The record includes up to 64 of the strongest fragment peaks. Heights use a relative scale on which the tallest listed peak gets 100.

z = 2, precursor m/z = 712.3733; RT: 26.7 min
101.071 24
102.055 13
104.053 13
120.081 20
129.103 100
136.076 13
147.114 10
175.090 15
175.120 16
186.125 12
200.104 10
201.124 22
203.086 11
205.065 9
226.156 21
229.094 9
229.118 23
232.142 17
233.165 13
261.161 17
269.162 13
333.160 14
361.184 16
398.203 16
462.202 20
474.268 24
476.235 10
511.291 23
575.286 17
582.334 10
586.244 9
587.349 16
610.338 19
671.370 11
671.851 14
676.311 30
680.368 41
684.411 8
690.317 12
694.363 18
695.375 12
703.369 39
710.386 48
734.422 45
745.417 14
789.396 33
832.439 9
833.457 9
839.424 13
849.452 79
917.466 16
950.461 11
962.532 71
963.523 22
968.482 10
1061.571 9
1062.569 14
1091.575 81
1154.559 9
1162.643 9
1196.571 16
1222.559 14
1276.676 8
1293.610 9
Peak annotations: 102.055 (imm E); 104.053 (imm M); 120.081 (imm F); 175.120 (y1); 186.125 (int(GK)); 201.124 (int(ID-CO)); 205.065 (b2); 229.118 (int(ID)); 232.142 (y2); 233.165 (int(FI-CO)); 261.161 (int(FI)); 269.162 (b3-CH4SO); 333.160 (b3); 361.184 (y3); 398.203 (b4-CH4SO); 462.202 (b4); 474.268 (y4); 511.291 (b5-CH4SO); 575.286 (b5); 587.349 (y5); 610.338 (y10++); 680.368 (prec-CH4SO++); 690.317 (b6); 703.369 (prec-H2O++); 734.422 (y6); 849.452 (y7); 950.461 (b8); 962.532 (y8); 1091.575 (y9)
Top hit: M[+15.9949]GKEIDFIIEGR
Probability correct: 0.90
Modifications: oxidation on M1
Formula: C62H102N16O20S
Cleavages seen: 10 of 11
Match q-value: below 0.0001
Probable co-eluting peptide: MADWQIAEEAEK (2+, m/z 710.83): 147.114 (y1); 203.086 (b2); 476.235 (y4); 676.311 (y6); 789.396 (y7); 917.466 (y8)

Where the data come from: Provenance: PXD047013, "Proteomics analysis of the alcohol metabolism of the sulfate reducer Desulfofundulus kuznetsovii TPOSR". The sample originates from Desulfofundulus sp. TPOSR. Protease used: trypsin. The spectra come from Orbitrap Exploris 480, and fragmentation was by HCD.